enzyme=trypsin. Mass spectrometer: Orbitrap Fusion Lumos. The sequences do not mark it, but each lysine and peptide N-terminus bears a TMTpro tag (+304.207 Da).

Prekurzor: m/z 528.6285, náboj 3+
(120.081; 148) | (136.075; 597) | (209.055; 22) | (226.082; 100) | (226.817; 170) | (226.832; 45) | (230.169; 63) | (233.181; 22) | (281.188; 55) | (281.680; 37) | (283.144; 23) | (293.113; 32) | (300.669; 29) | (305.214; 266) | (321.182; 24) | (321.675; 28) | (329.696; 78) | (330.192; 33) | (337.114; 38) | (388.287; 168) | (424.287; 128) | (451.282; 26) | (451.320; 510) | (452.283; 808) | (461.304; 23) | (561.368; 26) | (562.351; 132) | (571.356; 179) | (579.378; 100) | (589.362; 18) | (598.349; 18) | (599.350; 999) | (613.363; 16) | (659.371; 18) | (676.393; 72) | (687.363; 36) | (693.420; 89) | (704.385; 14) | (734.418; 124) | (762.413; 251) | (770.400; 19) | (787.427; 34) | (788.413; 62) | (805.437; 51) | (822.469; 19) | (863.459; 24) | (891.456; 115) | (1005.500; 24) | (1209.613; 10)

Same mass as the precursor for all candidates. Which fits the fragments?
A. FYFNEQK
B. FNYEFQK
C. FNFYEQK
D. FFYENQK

D, that is, FFYENQK. b and y ions matched in the spectrum: 6 for A, 4 for B, 4 for C and 9 for D.

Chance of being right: 0.99
Explained peaks:
- 120.08: imm(F)
- 136.08: imm(Y)
- 281.68: y2-NH3^2
- 293.11: internal YE
- 305.21: cleaved tag
- 424.29: a1
- 451.32: y1
- 452.28: b1
- 561.37: y2-H2O
- 562.35: y2-NH3
- 571.36: a2
- 579.38: y2
- 599.35: b2
- 676.39: y3-NH3
- 693.42: y3
- 734.42: a3
- 762.41: b3
- 805.44: y4-NH3
- 822.47: y4
- 863.46: a4
- 891.46: b4
- 1005.50: b5